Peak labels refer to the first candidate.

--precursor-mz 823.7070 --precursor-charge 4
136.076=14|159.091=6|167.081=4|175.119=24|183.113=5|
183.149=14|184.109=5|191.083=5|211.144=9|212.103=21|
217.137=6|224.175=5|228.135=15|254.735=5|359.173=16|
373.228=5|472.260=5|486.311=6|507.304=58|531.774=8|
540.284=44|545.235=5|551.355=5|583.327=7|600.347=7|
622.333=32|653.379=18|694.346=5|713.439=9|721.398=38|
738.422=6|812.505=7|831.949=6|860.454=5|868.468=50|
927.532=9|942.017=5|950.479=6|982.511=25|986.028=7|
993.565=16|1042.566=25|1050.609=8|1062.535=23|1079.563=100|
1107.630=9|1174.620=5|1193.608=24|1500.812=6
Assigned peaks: 175.119 y1 +R, 507.304 y4 +GFK, 622.333 y5 +D, 721.398 y6 +V, 868.468 y7 +F, 982.511 y8 +N, 1079.563 y9 +P, 540.284 y9++, 1193.608 y10 +N, 860.454 y22+++, 373.228 b3 +KLM, 486.311 b4 +L, 600.347 b5 +N, 713.439 b6 +L, 812.505 b7 +V, 927.532 b8 +D, 1042.566 b9 +D, 831.949 b14++, 993.565 b17++ +PLI, 738.422 b19+++ +LN, 1062.535 y9-NH3, 531.774 y9-NH3++, 1174.620 y20-NH3++, 224.175 b2-H2O, 583.327 b5-NH3, 183.149 internal-PL-CO, 184.109 internal-NP-CO, 211.144 internal-PL, 212.103 internal-NP, 228.135 internal-LN, 359.173 internal-MLN, 472.260 internal-LMLN, 551.355 internal-PLILN
Assignment: KLMLNLVDDLQHNKPLILNPNFVDGFKR
Certainty: 99%
Lower-ranked matches: -
Precursor mass error: +0.8 ppm; Matched intensity: 85%; Taxon: Cajanus cajan; Neutral mass: 3290.799 Da; Residues the ladder does not order: K1-M3, L10-K14, P15-I17, G25-K27

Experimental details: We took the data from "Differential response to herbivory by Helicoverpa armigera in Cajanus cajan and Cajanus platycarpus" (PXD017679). Taxon: Cajanus cajan. Leaf protein extraction, FASP digestion with trypsin, C18 stage-tip cleanup, LC-MS/MS on Q Exactive HF. The sample: material: leaf. Digest: trypsin. The peptides were measured on Q Exactive HF.